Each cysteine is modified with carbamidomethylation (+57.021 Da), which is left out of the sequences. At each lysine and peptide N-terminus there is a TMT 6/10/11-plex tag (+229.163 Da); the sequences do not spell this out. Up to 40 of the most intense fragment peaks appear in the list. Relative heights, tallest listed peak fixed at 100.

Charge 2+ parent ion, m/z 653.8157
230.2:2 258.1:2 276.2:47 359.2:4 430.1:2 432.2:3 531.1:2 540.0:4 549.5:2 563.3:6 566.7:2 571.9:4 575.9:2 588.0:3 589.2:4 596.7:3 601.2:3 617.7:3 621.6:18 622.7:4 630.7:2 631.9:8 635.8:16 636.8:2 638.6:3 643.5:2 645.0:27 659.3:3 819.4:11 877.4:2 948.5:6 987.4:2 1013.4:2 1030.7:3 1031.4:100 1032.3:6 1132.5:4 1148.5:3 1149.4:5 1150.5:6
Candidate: EATQCPDTR
Confidence in the match: 99%
Mass error: -1.3 ppm; Explained intensity: 64%; Cleavages seen: 6 of 8; From protein: Importin subunit beta-1 (Kpnb1, P52296); Neutral mass: 1305.617 Da; Peptide ends: one end was not made by the enzyme; Stretches of unproven order: T3-Q4, P6-D7
Marked peaks: 1031.4: b7, 276.2: y2, 645.0: p-H2O 2+, 819.4: b5, 1032.3: b7 13C, 948.5: y8, 1132.5: b8, 359.2: b1, 659.3: b4, 1013.4: b7-H2O, 877.4: y7, 258.1: y2-H2O

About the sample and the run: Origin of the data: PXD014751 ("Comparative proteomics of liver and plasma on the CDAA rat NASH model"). organism=Rattus norvegicus. Liver homogenised, or plasma depleted of six abundant proteins; SDS denaturation, TCEP/iodoacetamide, acetone precipitation, trypsin/LysC digest, TMT labelling, high-pH reversed-phase fractionation into 8 fractions; nanoLC C18 75 cm, Orbitrap Fusion Lumos SPS-MS3. Proteins were cut into peptides with trypsin. Measured on Orbitrap Fusion Lumos (CID). MS2 resolution: low (0.5 m/z tolerance).